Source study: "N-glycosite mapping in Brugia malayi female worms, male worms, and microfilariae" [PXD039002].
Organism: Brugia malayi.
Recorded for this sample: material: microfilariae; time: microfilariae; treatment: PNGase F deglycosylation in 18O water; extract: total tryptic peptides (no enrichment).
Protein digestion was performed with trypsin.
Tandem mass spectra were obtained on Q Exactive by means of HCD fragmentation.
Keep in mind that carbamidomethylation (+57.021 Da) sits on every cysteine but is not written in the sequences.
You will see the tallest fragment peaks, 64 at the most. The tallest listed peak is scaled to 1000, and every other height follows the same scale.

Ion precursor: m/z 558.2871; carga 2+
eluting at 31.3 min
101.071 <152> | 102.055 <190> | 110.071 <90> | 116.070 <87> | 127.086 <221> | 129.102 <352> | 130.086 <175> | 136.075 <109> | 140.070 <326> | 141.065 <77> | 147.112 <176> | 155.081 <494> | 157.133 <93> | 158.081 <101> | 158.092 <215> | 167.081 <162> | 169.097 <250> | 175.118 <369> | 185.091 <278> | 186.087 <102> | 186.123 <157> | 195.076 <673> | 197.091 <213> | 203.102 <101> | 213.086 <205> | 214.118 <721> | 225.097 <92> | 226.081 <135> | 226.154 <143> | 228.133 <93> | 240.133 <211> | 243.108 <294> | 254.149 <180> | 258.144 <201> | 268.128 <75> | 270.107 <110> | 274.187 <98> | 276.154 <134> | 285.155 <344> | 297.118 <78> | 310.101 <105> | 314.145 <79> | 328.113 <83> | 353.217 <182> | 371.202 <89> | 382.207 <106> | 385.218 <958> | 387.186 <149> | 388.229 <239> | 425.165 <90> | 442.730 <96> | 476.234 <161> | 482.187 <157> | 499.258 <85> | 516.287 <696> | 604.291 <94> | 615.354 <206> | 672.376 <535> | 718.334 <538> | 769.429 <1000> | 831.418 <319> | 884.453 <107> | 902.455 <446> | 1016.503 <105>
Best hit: VNALNQAEEK
Confidence: near certain
Close rivals: -
Modified residues: none
Molecular formula: C46H78N14O18
Calculated monoisotopic mass: 1114.5619 Da
Error: -2.0 ppm
Share of listed intensity explained: 33%
Protein: Superoxide dismutase (Bm13778, A0A0K0IYY8)
Taxon: Brugia malayi
Cleavage: one end was not made by the enzyme
Order taken from the database: A7-E8
Assigned peaks: imm(Q) (101.07), imm(E) (102.06), y1-H2O (129.10), y1-NH3 (130.09), y1 (147.11), a2 (186.12), b2-NH3 (197.09), b2 (214.12), y2-H2O (258.14), b3-NH3 (268.13), y2 (276.15), b3 (285.16), internal NQA (314.15), y3-H2O (387.19), y8-H2O^2+ (442.73), y4 (476.23), y5 (604.29), y6 (718.33), y7 (831.42), y8 (902.46), y9 (1016.50)